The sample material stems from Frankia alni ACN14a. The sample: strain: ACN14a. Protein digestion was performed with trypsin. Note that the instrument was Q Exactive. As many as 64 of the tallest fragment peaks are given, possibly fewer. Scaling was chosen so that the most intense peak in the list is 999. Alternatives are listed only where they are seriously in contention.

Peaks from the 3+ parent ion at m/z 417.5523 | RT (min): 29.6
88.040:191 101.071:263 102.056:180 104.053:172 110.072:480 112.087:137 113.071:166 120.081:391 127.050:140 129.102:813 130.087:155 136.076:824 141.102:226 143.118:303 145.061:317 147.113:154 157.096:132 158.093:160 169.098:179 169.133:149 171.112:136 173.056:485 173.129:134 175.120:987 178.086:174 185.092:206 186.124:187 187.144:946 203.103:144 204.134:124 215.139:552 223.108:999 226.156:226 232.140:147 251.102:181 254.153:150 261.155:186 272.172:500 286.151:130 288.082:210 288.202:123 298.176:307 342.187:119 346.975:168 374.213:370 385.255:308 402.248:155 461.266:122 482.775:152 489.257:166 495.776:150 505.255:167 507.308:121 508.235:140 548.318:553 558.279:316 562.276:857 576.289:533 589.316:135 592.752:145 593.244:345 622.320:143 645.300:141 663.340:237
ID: RAGGFSLGMAQR
Conf.: very strong
Close rivals: none
Modifications: none; Calculated mass: 1249.6350 Da; Precursor mass error: +0.1 ppm; Matched intensity: 26%; Backbone bonds with an ion: 7 of 11; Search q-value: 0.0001; Protein: ABC transporter ATP-binding subunit (FRAAL6619, Q0RBE4); Organism: Frankia alni; Order taken from the database: R1-G4, A10-Q11
Fragment assignments: imm(Q) at 101.071 | imm(M) at 104.053 | imm(R-NH3) at 112.087 | imm(F) at 120.081 | y1-NH3 at 158.093 | y1 at 175.120 | y2-NH3 at 286.151 | b4 at 342.187 | y3 at 374.213 | b5 at 489.257 | y4 at 505.255 | b6-H2O at 558.279 | y5 at 562.276 | b6 at 576.289